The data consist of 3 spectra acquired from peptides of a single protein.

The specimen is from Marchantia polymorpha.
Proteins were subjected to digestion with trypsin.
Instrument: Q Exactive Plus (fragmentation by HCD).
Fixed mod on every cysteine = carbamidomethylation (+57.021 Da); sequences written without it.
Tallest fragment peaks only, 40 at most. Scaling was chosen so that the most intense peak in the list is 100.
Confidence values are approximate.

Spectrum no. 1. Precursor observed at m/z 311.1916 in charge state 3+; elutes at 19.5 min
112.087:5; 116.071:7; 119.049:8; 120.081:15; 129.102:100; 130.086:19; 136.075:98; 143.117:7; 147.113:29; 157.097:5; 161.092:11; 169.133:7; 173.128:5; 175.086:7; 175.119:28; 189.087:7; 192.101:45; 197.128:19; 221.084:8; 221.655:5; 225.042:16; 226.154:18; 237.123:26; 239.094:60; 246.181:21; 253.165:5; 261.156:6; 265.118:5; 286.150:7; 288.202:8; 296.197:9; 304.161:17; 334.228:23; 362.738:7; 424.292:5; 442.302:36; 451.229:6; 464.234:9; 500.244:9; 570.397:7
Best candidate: YTPKPVVK, 99%
Peak assignments: 129.102: y(1)-H2O, 130.086: y(1)-NH3, 136.075: immonium Y, 147.113: y(1), 173.128: y(3)^2+, 221.655: y(4)^2+, 237.123: a(2), 246.181: y(2), 265.118: b(2), 296.197: internal PVV, 334.228: y(6)^2+, 424.292: y(4)-H2O, 442.302: y(4), 570.397: y(5)

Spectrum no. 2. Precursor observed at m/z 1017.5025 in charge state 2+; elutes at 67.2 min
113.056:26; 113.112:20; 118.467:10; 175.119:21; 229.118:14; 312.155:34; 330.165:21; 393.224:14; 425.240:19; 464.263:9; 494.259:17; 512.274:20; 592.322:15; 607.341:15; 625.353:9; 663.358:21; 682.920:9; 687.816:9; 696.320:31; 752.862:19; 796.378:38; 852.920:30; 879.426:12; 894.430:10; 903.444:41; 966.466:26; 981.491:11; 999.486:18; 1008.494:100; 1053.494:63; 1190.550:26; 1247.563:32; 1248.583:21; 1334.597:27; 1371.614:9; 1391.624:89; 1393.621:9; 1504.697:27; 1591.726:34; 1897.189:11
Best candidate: EVTLSLGSGHSSSEAGAAAFR, 99%
Peak assignments: 175.119: y(1), 229.118: b(2), 312.155: b(3)-H2O, 330.165: b(3), 393.224: y(3), 425.240: b(4)-H2O, 464.263: y(4), 512.274: b(5)-H2O, 592.322: y(6), 625.353: b(6)-H2O, 663.358: y(7), 687.816: y(15)-NH3^2+, 696.320: y(15)^2+, 752.862: y(16)^2+, 796.378: y(17)^2+, 852.920: y(18)^2+, 879.426: y(9), 894.430: y(19)-H2O^2+, 903.444: y(19)^2+, 966.466: y(10), 981.491: b(10), 1008.494: prec-H2O^2+, 1053.494: y(11), 1190.550: y(12), 1247.563: y(13), 1334.597: y(14), 1371.614: b(14), 1391.624: y(15), 1504.697: y(16), 1591.726: y(17)

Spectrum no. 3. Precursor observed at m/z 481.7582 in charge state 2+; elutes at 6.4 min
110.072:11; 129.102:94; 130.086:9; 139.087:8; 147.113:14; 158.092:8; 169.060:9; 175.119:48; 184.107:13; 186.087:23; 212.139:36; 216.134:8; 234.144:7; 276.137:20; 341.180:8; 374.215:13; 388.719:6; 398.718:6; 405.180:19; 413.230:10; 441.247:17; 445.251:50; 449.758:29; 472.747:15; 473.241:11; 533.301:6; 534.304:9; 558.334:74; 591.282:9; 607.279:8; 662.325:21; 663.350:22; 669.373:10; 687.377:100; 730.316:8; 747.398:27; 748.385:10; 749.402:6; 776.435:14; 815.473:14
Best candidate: M(+15.99)KEIAAQR, 99%
Peak assignments: 158.092: y(1)-NH3, 175.119: y(1), 212.139: b(2)-CH4SO, 276.137: b(2), 341.180: b(3)-CH4SO, 374.215: y(3), 405.180: b(3), 445.251: y(4), 449.758: prec-CH4SO^2+, 473.241: prec-NH3^2+, 558.334: y(5), 669.373: y(6)-H2O, 687.377: y(6), 815.473: y(7)

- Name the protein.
  BAT2 N-terminal domain-containing protein (AXG93_1487s1160, A0A176WN51).